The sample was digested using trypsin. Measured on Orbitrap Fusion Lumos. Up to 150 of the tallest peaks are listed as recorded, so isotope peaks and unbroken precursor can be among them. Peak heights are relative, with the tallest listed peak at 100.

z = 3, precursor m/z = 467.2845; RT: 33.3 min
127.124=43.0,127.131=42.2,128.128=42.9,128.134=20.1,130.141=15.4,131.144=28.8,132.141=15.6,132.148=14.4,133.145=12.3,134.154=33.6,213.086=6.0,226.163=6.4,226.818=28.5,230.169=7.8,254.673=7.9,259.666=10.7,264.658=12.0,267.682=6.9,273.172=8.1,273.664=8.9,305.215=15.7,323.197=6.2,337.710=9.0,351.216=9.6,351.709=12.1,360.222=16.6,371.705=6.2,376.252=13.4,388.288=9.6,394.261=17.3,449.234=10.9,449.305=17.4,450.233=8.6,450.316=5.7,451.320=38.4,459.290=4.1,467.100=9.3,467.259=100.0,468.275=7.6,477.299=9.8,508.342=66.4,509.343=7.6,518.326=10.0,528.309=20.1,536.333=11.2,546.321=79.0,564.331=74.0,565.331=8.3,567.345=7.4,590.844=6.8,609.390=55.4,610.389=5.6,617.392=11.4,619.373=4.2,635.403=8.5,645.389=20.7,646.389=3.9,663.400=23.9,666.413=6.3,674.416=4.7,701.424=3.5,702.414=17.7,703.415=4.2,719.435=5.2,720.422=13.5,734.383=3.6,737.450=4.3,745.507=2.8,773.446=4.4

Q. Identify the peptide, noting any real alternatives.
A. [TMTpro]-ATSVQTGK[TMTpro] - 0.99

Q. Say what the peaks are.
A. 127.12 is tag reporter, 127.13 is tag reporter, 128.13 is tag reporter, 128.13 is tag reporter, 130.14 is tag reporter, 131.14 is tag reporter, 132.14 is tag reporter, 132.15 is tag reporter, 133.15 is tag reporter, 134.15 is tag reporter, 226.16 is y1^2+, 254.67 is y2^2+, 305.22 is whole tag, 360.22 is y4-H2O^2+, 376.25 is b1, 449.31 is a2, 451.32 is y1, 459.29 is b2-H2O, 477.30 is b2, 508.34 is y2, 509.34 is y2 iso1, 536.33 is a3, 546.32 is b3-H2O, 564.33 is b3, 565.33 is b3 iso1, 609.39 is y3, 610.39 is y3 iso1, 635.40 is a4, 645.39 is b4-H2O, 646.39 is b4-H2O iso1, 663.40 is b4, 719.44 is y4-H2O, 720.42 is y4-NH3, 737.45 is y4, 773.45 is b5-H2O

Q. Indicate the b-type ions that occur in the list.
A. b1, b2, b3 and b4.

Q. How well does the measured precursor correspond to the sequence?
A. Calc. m/z 467.2849, error -0.8 ppm.

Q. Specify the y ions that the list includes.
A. y1, y2, y3 and y4.

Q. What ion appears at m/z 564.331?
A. That's b3 at m/z 564.331, in other words the first 3 residues (ATS), charge 1+.